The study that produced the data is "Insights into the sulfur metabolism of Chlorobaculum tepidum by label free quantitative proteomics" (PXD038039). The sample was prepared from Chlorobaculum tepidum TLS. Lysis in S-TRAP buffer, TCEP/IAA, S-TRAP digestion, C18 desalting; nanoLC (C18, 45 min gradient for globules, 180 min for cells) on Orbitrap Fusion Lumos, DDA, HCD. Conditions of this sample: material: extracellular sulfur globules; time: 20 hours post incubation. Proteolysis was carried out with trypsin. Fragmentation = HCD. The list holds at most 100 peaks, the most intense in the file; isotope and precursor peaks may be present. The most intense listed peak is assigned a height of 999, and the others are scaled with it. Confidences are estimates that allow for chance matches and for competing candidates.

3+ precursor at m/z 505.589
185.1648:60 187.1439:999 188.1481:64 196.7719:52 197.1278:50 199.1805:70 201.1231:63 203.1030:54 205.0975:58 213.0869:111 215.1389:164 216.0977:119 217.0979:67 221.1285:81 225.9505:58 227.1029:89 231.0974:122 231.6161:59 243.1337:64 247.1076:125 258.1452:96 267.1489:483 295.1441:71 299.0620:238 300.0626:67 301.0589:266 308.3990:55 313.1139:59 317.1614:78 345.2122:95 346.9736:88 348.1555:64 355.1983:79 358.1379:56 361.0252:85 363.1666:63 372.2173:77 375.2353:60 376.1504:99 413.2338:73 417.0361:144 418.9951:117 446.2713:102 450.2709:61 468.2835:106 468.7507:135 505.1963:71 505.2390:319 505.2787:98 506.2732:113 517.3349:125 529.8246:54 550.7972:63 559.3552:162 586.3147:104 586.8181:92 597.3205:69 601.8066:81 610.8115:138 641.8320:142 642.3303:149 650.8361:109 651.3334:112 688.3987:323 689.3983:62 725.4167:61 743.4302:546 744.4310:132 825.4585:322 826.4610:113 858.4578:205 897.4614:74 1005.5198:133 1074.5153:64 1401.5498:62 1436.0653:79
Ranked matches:
  FFGGTFDPEKLEK: 90%
Modified residues: none
Molecular formula: C72H103N15O21
Calculated mass: 1513.7453 Da
Share of listed intensity explained: 27%
Protein match: DUF4177 domain-containing protein (CT0485, Q8KF47)
Species: Chlorobaculum tepidum
Observed mass: 1513.745 Da
Order not shown by the fragments: G3-T5, P8-E9, K10-K13
Peak identities:
216.0977: GGT internal
258.1452: y2-H2O+
267.1489: a2+
295.1441: b2+
355.1983: PEK internal
363.1666: FGGT internal
372.2173: y6++
468.2835: PEKL internal
517.3349: y4+
597.3205: PEKLE internal
601.8066: y11-H2O++
610.8115: y11++
725.4167: y6-H2O+
743.4302: y6+
744.4310: y6+ isotope
858.4578: y7+
1005.5198: y8+
Probably mixed in: TIEAFQHELASIR, 3+, precursor 505.60. Ions: b2+ 215.1389, y3+ 375.2353, y4+ 446.2713, y5+ 559.3552, y6+ 688.3987, y7+ 825.4585